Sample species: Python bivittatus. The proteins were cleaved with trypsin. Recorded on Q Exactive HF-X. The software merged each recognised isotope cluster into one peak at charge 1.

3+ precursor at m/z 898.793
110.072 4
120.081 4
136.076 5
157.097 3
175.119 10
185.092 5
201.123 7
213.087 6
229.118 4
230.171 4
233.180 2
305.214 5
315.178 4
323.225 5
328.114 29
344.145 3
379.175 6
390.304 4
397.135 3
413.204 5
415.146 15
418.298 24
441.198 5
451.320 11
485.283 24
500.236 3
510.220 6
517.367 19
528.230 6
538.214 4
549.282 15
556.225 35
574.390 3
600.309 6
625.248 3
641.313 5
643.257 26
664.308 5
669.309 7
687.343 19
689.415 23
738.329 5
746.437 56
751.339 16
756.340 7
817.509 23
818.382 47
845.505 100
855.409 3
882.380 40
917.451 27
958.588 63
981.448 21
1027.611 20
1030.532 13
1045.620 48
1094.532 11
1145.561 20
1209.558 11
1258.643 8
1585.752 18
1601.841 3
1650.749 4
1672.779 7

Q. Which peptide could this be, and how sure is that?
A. [TMTpro]-LVGDGVISPDDLDLVMSDGLGM[Oxidation]R - 99%

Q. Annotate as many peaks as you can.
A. 157.10 is int(VG), 175.12 is y1+, 185.09 is int(SP), 201.12 is int(IS), 213.09 is int(PD), 229.12 is int(DL), 305.21 is cleaved tag, 315.18 is y3-CH4SO+, 328.11 is int(PDD), 344.15 is int(DDL), 379.18 is y3+, 390.30 is a1+, 413.20 is int(ISPD), 415.15 is int(SPDD), 418.30 is b1+, 441.20 is int(PDDL), 485.28 is y5-CH4SO+, 517.37 is b2+, 549.28 is y5+, 556.23 is int(PDDLD), 574.39 is b3+, 600.31 is y6-CH4SO+, 664.31 is y6+, 669.31 is int(PDDLDL), 687.34 is y7-CH4SO+, 689.42 is b4+, 746.44 is b5+, 751.34 is y7+, 817.51 is a6+, 818.38 is y8-CH4SO+, 845.51 is b6+, 882.38 is y8+, 917.45 is y9-CH4SO+, 958.59 is b7+, 981.45 is y9+, 1027.61 is b8-H2O+, 1030.53 is y10-CH4SO+, 1045.62 is b8+, 1094.53 is y10+, 1145.56 is y11-CH4SO+, 1209.56 is y11+, 1258.64 is y12-CH4SO+, 1585.75 is y15-CH4SO+, 1672.78 is y16-CH4SO+

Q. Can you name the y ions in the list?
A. y1, y3, y5, y6, y7, y8, y9, y10 and y11.

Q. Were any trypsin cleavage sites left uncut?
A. Zero.

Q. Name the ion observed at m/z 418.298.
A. The signal at m/z 418.298 corresponds to b1+, namely the first residue (L), charge 1+.